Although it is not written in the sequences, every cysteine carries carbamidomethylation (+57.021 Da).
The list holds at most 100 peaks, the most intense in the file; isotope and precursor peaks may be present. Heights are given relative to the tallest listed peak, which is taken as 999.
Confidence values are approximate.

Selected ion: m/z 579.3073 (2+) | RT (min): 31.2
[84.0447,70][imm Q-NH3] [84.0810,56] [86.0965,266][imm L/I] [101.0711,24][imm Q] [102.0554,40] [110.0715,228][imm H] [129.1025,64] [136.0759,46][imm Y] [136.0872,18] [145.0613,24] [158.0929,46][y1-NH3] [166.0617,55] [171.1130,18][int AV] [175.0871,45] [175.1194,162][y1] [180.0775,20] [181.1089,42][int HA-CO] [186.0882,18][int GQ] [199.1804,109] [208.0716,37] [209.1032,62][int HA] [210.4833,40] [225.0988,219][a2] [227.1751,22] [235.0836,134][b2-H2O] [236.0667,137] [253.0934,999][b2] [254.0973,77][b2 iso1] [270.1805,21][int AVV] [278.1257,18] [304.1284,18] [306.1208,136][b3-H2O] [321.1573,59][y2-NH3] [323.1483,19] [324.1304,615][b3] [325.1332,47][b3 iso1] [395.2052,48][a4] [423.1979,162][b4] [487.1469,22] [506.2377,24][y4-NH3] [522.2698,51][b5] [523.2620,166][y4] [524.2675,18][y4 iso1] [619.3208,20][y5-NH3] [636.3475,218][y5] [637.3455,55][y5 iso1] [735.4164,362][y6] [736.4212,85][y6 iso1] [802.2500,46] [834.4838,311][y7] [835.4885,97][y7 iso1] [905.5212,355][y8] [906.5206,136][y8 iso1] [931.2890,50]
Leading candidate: DHAVVIGQYR
Certainty: 99%
Lower-ranked matches: none in contention
Modifications: none
Intensity explained: 87%
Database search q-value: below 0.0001
Species: Toxoplasma gondii
Measured neutral mass: 1156.600 Da
Order not shown by the fragments: D1-H2, G7-Y9

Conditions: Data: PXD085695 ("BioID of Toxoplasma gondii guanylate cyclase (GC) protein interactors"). organism=Toxoplasma gondii RH. Recorded for this sample: strain: RH; material: tachyzoites (purified from human foreskin fibroblasts); treatment: biotin 160 µM; time: 18 h; medium: D10 medium on human foreskin fibroblasts; extract: streptavidin pull-down of biotinylated proteins, on-bead trypsin digest. Proteins were proteolysed with trypsin. Instrument: Q Exactive.